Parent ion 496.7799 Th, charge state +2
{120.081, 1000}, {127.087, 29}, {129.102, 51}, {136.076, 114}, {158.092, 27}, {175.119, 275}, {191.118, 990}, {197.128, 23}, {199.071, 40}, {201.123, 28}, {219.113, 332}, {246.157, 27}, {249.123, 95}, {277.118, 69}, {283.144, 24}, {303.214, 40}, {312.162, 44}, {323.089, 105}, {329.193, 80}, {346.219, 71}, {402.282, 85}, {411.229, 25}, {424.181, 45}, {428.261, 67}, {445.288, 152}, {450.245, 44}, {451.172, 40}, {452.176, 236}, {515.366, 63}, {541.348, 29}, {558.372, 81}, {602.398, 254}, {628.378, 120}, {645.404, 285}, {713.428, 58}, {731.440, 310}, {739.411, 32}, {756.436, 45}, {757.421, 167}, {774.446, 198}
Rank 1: AFESLVK[Carbamyl]R
Certainty: 90%
Other possibilities: n/a
Modified residues: carbamylation on K7
Chemical formula: C44H73N13O13
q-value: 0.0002
Protein: Dynamin GTPase (PTSG_03662, F2U685)
Protein positions: 283-290
Measured neutral mass: 991.545 Da
Interpreted peaks: 175.119 = y1; 346.219 = y2; 445.288 = y3; 558.372 = y4; 645.404 = y5; 774.446 = y6; 219.113 = b2; 158.092 = y1-17; 329.193 = y2-17; 428.261 = y3-17; 541.348 = y4-17; 628.378 = y5-17; 756.436 = y6-18; 757.421 = y6-17; 191.118 = a2; 201.123 = int SL; 249.123 = int FE-28; 277.118 = int FE; 120.081 = F immonium

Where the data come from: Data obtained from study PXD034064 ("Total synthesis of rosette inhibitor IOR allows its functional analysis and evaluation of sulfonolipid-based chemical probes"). Proteolysis was carried out with trypsin.